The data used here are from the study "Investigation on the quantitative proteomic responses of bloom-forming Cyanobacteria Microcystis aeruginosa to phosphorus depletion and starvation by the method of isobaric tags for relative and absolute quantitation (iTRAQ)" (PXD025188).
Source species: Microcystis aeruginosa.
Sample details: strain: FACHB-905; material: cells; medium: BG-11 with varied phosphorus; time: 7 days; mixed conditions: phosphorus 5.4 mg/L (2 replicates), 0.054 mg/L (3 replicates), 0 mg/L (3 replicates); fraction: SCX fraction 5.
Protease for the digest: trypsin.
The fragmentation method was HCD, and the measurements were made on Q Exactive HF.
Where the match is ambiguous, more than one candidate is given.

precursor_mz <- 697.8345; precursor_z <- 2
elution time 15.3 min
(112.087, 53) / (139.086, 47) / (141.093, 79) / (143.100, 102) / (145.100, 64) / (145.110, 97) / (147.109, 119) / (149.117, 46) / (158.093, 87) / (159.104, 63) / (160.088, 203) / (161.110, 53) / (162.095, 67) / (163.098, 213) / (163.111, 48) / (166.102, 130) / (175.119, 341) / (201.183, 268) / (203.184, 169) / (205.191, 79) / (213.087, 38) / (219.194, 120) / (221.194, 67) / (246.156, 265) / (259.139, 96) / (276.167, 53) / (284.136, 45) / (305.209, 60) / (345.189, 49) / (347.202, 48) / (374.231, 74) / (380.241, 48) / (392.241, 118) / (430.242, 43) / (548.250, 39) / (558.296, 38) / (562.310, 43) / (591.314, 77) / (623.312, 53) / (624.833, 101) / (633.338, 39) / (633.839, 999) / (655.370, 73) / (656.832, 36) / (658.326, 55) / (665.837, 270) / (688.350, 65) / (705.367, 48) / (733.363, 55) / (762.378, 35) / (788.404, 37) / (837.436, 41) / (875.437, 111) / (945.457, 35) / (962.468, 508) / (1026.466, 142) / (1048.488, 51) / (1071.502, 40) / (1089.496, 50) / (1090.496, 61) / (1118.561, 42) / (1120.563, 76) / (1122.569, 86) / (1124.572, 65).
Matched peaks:
| m/z | ion |
|---|---|
| 112.087 | imm. R-NH3 |
| 158.093 | y(1)-NH3 |
| 175.119 | y(1) |
| 259.139 | y(2)-NH3 |
| 276.167 | y(2) |
| 347.202 | y(3) |
| 392.241 | b(1) |
| 430.242 | y(4)-CH4SO |
| 558.296 | y(5)-CH4SO |
| 562.310 | b(3)-CH4SO |
| 665.837 | precursor-CH4SO^2 |
| 705.367 | y(6)-CH4SO |
| 837.436 | b(5)-CH4SO |
| 1048.488 | b(6) |
Top hit: [+304.2054]-SSM[+15.9949]FQM[+15.9949]ATR - 90%
Elemental formula: C50[13C]7H95N16[15N]O19S2; Precursor mass error: -6.6 ppm; Matched intensity: 20%; Cleavages seen: 4 of 8; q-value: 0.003; Protein match: Heat shock protein DnaJ-like (MAE_24530, B0JHC3); Residues: 90-98; Observed mass: 1393.654 Da